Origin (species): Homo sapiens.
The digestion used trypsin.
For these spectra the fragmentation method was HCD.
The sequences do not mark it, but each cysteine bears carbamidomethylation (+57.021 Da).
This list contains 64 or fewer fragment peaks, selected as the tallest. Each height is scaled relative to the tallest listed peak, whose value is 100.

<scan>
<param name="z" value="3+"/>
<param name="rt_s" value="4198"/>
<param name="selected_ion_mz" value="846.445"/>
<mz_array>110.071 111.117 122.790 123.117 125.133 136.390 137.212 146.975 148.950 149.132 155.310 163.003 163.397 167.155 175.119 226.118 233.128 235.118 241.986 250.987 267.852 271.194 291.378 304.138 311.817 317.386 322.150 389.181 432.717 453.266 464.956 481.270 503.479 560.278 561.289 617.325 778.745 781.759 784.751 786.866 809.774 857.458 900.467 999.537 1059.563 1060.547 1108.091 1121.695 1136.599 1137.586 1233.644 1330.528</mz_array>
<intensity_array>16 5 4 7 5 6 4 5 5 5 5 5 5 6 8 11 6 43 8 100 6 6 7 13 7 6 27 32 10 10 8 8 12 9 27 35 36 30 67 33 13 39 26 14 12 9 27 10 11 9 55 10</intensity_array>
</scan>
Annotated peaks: 175.12 y1+; 900.47 y8+; 999.54 y9+; 1136.60 y10+; 1233.64 y11+; 617.33 y11++; 857.46 y16++; 1059.56 y19++; 1108.09 y20++; 784.75 y21+++; 322.15 b3+; 560.28 b10++; 233.13 y4-NH3++; 304.14 b3-H2O+; 389.18 internal PYQ; 110.07 imm H
Peptide candidates: {"SPHPYQLPQALAPHVDFVGGLHR picked at isotope +1": "90%"}
Elemental formula: C117H174N34O30
Theoretical neutral mass: 2535.3135 Da
Bond coverage: 10 of 22
Protein match: Tripeptidyl-peptidase 1 (TPP1, O14773)
Protein positions: 153-175
Taxon: Homo sapiens
Neutral mass: 2536.313 Da (M+1 peak)
Order not fixed by the main ion series: S1-P2, Y5-L7, P8-A10, L11-A12, D16-H22